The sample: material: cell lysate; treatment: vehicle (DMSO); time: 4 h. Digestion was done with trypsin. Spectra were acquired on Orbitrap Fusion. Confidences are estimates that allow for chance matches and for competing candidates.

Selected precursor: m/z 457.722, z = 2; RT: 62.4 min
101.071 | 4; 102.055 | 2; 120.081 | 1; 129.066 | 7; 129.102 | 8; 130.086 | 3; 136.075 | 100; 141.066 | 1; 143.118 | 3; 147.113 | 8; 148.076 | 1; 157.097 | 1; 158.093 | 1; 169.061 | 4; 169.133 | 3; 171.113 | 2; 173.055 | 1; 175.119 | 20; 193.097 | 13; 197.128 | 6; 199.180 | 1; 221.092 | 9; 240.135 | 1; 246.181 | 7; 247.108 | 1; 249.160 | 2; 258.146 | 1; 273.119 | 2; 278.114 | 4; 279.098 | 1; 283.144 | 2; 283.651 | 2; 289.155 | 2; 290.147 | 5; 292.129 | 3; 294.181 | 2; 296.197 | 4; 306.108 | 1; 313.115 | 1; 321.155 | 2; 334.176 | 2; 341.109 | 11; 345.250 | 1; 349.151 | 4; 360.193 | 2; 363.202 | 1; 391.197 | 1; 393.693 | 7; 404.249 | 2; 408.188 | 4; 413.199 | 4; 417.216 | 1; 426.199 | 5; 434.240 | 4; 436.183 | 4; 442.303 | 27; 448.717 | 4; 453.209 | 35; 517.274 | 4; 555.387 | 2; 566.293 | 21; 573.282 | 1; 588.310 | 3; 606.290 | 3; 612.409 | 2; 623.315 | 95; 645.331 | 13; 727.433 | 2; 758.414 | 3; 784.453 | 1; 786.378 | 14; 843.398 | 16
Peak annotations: 175.119 y1 | 290.147 y2 | 453.209 y3 | 566.293 y4 | 283.651 y4^2 | 623.315 y5 | 786.378 y6 | 393.693 y6^2 | 843.398 y7 | 129.066 b2 | 292.129 b3 | 349.151 b4 | 158.093 y1-NH3 | 273.119 y2-NH3 | 436.183 y3-NH3 | 606.290 y5-NH3 | 413.199 y7-H2O^2 | 101.071 a2 | 321.155 a4 | 448.717 parent-H2O^2 | 143.118 internal-GL-CO | 171.113 internal-GL | 193.097 internal-GY-CO | 221.092 internal-GY | 278.114 internal-GYG | 279.098 internal-YD | 334.176 internal-YGL | 391.197 internal-GYGL | 136.075 imm Y
First choice: AGYGLYDR
Reliability: confident
Molecular formula: C41H59N11O13; Calculated mass: 913.4294 Da; Matched intensity: 71%; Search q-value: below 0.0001